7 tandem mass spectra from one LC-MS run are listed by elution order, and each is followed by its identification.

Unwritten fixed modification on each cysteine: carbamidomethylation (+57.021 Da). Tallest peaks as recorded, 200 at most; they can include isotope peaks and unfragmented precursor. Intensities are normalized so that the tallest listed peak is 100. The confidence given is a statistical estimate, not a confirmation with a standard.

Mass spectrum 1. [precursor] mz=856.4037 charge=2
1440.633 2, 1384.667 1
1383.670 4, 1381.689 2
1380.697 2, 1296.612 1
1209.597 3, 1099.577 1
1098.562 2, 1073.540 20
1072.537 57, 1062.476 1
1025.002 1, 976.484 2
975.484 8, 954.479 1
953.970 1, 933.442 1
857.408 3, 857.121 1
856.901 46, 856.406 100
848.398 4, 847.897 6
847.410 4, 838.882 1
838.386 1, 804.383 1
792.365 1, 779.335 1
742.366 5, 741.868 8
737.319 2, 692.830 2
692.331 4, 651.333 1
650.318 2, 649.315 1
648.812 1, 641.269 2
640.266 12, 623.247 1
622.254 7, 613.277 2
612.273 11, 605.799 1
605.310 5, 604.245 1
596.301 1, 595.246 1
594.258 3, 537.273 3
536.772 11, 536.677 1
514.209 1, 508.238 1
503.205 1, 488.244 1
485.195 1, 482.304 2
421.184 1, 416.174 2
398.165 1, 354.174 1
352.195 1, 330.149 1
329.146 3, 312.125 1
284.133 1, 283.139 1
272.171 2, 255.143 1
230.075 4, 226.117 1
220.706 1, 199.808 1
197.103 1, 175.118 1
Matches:
1) NDVSSHPPVEGSYAPR: 0.99
Modifications: none | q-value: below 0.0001 | Precursor neutral mass: 1710.793 Da
Peak assignments:
p^2 856.406
y10 1072.537
p^2 13C 856.901
y10 13C 1073.540
b6 640.266
y10^2 536.772
a6 612.273
y14^2 741.868
y9 975.484
b6-H2O 622.254
p-NH3^2 847.897
y11^2 605.310
y14^2 13C 742.366
p-NH3^2 13C 848.398
b2 230.075
p-H2O^2 847.410
y13^2 692.331
y13 1383.670
b3 329.146
y10^2 13C 537.273
p^2 13C2 857.408
y11 1209.597
y9 13C 976.484
y6 650.318
b6 13C 641.269
b14 1440.633
y13^2 13C 692.830
a6 13C 613.277
y2 272.171
b4 416.174
b7 737.319
b6-NH3 623.247
b10 1062.476
b12-NH3^2 595.246
y12 1296.612
y13 13C 1384.667
y1 175.118
y2-NH3 255.143
b5-H2O 485.195
y12^2 13C 649.315
y12^2 648.812
b4-H2O 398.165
b9 933.442
y9^2 488.244
y11-H2O^2 596.301
b5 503.205
b3 13C 330.149

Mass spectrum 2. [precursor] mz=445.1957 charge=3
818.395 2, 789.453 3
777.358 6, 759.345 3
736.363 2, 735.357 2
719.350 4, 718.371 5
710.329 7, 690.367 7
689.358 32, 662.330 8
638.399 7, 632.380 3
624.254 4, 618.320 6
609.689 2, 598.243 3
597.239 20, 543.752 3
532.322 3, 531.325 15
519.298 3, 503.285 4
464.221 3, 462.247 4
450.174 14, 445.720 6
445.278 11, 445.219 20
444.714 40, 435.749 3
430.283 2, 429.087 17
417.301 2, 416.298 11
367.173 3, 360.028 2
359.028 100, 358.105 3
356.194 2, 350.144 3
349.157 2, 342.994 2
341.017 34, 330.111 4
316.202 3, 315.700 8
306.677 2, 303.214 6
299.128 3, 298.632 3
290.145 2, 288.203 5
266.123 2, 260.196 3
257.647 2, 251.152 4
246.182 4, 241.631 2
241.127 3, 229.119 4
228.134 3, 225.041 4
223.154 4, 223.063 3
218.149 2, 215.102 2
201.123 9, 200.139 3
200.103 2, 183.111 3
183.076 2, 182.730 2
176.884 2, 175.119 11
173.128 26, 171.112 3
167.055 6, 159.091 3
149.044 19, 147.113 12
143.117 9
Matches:
1) QHTPCLFCDR: 0.90
Modifications: only the fixed ones | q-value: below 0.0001 | Precursor neutral mass: 1332.565 Da
Peak assignments:
y4 597.239
y3 450.174
y1 175.119
y5 710.329
b5 624.254
y4^2 299.128
y4 13C 598.243
b3 367.173
b3-NH3 350.144
b4 464.221
y2 290.145
b3-H2O 349.157
b2 266.123

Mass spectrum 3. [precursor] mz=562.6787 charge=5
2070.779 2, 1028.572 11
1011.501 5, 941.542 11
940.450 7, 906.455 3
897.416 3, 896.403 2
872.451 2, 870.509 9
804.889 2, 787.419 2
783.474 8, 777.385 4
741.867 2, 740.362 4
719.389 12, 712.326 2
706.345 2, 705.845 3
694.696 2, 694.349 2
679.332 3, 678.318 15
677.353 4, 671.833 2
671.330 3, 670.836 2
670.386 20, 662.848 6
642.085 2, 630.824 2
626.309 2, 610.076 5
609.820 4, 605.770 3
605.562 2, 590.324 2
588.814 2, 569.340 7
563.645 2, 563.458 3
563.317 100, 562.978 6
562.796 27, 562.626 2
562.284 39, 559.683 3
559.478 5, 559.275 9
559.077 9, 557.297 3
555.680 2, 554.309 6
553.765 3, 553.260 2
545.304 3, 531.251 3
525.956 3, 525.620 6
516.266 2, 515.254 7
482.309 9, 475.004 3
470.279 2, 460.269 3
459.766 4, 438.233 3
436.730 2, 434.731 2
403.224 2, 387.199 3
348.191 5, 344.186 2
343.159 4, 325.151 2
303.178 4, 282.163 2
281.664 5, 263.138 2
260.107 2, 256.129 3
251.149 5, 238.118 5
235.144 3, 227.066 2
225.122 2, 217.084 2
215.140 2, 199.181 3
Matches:
1) EDESIRPFKVETSDEEIKDLHHR: 0.90
Modifications: none | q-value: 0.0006 | Precursor neutral mass: 2808.357 Da
Peak assignments:
p-H2O^5 559.077
p-NH3^5 559.275
p-NH3^5 13C 559.478
y4^2 281.664
y7^2 459.766
y12^2 740.362
y5 677.353
p-NH3^5 13C2 559.683
y7^2 13C 460.269
y6^2 403.224
y4^2 13C 282.163
b6-H2O 712.326
y9^2 588.814
y13^2 804.889
b2-H2O 227.066
y3^2 225.122
a2 217.084
Apparently also in the isolation window: IAYVYPDQR, charge 2, m/z 562.79; its peaks: y2 303.178, b3 348.191, y4 515.254, y5 678.318, y6 777.385, y7 940.450

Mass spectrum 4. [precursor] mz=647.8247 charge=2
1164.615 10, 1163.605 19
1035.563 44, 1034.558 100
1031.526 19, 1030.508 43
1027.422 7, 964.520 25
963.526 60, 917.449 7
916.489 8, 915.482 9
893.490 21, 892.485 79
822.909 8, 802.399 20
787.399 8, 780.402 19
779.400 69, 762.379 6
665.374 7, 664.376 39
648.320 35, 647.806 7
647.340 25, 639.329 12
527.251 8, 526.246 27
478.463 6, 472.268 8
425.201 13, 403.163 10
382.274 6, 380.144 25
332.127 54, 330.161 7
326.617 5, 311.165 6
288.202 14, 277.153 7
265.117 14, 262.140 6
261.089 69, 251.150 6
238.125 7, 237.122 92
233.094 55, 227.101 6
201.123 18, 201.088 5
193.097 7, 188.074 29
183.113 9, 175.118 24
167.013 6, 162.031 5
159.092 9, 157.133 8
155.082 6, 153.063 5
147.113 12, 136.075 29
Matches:
1) MEAALDNYVIR: 0.99
Modifications: none | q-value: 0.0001 | Precursor neutral mass: 1293.635 Da
Peak assignments:
y9 1034.558
y7 892.485
b2 261.089
y6 779.400
y8 963.526
a2 233.094
b3 332.127
y9 13C 1035.563
y5 664.376
immonium Y 136.075
y1 175.118
y7 13C 893.490
y10 1163.605
y6 13C 780.402
y2 288.202
y10 13C 1164.615
b4 403.163
y5 13C 665.374
y6-NH3 762.379
internal EA 201.088

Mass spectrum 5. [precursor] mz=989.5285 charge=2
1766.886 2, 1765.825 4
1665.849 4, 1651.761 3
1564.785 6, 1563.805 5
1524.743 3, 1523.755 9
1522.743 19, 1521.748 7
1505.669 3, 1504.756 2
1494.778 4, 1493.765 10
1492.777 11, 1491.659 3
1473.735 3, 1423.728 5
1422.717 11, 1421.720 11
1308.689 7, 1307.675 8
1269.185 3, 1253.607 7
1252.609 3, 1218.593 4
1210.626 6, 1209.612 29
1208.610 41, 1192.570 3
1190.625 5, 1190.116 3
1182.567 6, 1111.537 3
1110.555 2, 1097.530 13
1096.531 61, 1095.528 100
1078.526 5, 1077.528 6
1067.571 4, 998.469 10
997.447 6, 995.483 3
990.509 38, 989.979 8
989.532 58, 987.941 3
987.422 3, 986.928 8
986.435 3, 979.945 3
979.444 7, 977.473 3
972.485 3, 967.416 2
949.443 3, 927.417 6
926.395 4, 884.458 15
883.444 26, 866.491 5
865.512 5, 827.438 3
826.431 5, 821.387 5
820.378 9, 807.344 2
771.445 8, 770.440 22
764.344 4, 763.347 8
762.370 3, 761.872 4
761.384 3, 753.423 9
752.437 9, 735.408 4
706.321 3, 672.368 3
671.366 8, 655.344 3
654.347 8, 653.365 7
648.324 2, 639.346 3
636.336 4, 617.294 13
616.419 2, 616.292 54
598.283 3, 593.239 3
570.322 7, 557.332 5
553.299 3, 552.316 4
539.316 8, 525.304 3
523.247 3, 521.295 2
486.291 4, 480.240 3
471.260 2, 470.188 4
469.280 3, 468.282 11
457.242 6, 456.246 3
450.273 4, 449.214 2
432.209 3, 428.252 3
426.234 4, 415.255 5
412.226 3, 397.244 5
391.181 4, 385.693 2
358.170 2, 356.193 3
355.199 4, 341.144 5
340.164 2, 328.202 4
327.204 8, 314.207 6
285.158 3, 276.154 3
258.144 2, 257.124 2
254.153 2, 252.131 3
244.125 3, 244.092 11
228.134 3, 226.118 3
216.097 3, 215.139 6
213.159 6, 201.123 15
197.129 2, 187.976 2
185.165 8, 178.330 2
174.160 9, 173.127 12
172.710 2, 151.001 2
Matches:
1) TVLTAANVLPDGPLPQDEK: 0.99
Modifications: none | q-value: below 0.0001 | Precursor neutral mass: 1977.042 Da
Peak assignments:
y10 1095.528
y10 13C 1096.531
p^2 989.532
y5 616.292
y11 1208.610
y11 13C 1209.612
y8 883.444
b8 770.440
b2 201.123
y10 13C2 1097.530
y5 13C 617.294
a2 173.127
y13 13C 1422.717
internal QD 244.092
y13 1421.720
y14 1492.777
b5-H2O 468.282
y9 998.469
b8-NH3 753.423
b8-H2O 752.437
b7 671.366
y12^2 654.347
y12 1307.675
internal NVL 327.204
b8 13C 771.445
internal VL-CO 185.165
b6-H2O 539.316
y12 13C 1308.689
b7-H2O 653.365
y10-H2O 1077.528
internal LT 215.139
internal VL 213.159
b3 314.207
internal PQD 341.144
y15 1563.805
y10-H2O 13C 1078.526
b9-NH3 866.491
b4 415.255
b9-H2O 865.512
b6 557.332
b4-H2O 397.244
y13 13C2 1423.728
y7 826.431
internal PQDE 470.188
y3 391.181
b5 486.291
internal QD-CO 216.097
internal AANV 356.193
b7 13C 672.368
internal PQ 226.118
y7 13C 827.438
y5-H2O 598.283
y2 276.154
internal AAN 257.124
y2-H2O 258.144
internal LT-H2O 197.129
internal TAAN 358.170

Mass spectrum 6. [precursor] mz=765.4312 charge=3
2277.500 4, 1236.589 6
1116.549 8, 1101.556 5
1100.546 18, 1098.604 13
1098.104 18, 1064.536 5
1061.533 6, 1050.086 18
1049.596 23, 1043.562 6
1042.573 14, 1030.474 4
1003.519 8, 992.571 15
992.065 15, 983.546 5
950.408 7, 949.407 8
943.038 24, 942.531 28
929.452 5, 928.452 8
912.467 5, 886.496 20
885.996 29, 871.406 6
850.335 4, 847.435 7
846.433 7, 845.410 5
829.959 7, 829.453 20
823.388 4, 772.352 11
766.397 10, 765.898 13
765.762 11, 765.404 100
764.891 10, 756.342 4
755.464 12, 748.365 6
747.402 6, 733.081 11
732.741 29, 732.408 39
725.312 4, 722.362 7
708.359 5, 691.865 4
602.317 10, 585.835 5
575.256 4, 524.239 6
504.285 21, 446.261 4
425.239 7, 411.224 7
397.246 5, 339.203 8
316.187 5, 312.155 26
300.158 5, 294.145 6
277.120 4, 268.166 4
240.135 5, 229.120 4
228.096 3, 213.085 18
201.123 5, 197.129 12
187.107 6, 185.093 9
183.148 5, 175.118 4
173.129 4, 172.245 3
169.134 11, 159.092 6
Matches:
1) VPDVILSSEALKDTAPVLEGLK: 0.90
Modifications: none | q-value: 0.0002 | Precursor neutral mass: 2293.272 Da
Peak assignments:
y21^3 732.408
y21^3 13C 732.741
y17^2 885.996
y18^2 942.531
b3 312.155
y18^2 13C 943.038
y20^2 1049.596
y17^2 13C 886.496
y16^2 829.453
internal PD 213.085
y21^2 1098.104
y19^2 992.065
y19^2 13C 992.571
y10 1042.573
y21^2 13C 1098.604
b2 197.129
y7 755.464
a2 169.134
y21^3 13C2 733.081
internal PD-CO 185.093
b4 411.224
internal PDVI 425.239
y16^2 13C 829.959
b3-H2O 294.145
y11^2 585.835
internal LS 201.123
y19-NH3^2 983.546
internal APV 268.166
y4 446.261
internal LS-CO 173.129

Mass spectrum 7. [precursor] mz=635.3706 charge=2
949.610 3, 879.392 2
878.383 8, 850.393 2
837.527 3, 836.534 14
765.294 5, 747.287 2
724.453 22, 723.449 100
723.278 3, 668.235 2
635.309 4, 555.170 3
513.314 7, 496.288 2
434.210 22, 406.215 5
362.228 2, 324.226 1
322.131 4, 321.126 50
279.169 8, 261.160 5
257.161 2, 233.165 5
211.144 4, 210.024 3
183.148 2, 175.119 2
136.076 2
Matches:
1) (ac)-MFLLPLPAVAR: 0.99
Modifications: acetylation on the N-terminus | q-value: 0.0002 | Precursor neutral mass: 1268.727 Da
Peak assignments:
y7 723.449
b2 321.126
b3 434.210
y7 13C 724.453
y8 836.534
y5 513.314
internal FL-CO 233.165
a3 406.215
internal FL 261.160
internal LP 211.144
b2 13C 322.131
y9 949.610
y7^2 362.228
y5-NH3 496.288
internal LP-CO 183.148
y1 175.119
y5^2 257.161
internal LLP 324.226

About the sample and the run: The biological source of the sample is Cricetulus griseus. The proteins had been digested by trypsin. Fragmentation: HCD; instrument: Orbitrap Eclipse.